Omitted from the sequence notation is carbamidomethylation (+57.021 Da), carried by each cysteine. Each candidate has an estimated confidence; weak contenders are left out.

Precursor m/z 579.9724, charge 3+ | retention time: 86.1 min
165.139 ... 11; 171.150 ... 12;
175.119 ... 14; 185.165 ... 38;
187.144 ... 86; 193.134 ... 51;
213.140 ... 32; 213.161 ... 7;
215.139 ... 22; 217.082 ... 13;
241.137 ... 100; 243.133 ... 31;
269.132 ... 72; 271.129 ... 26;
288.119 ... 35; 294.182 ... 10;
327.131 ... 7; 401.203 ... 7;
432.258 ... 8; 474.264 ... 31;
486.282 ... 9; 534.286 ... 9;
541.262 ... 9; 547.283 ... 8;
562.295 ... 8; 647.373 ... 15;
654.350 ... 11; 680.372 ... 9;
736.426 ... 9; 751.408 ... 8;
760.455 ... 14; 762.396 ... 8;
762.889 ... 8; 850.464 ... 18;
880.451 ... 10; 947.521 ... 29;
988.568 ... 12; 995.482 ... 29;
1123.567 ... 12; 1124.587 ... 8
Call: TITDALKDEATYLQR
Conf.: 0.99
Modified residues: none; Chemical formula: C75H124N20O27; Precursor mass error: +0.5 ppm; Share of listed intensity explained: 30%; Cleavages seen: 8 of 14; Order not fixed by the main ion series: T1-I2, T3-D4, A5-L6, T11-Q14
Fragment matches:
  175.12 y1+
  680.37 y5+
  751.41 y6+
  880.45 y7+
  995.48 y8+
  1123.57 y9+
  562.30 y9++
  654.35 y11++
  762.40 y13++
  215.14 b2+
  187.14 a2+
  288.12 internal-TDA
  401.20 internal-ITDA

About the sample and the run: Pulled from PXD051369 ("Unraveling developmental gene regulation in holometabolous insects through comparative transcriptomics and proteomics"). Sample source (organism): Bombyx mori. Sample conditions: material: whole animal; time: egg, freshly laid (white); stage: egg. Digestion enzyme: trypsin. Peptides were fragmented with HCD and the spectra were recorded on Orbitrap Exploris 480.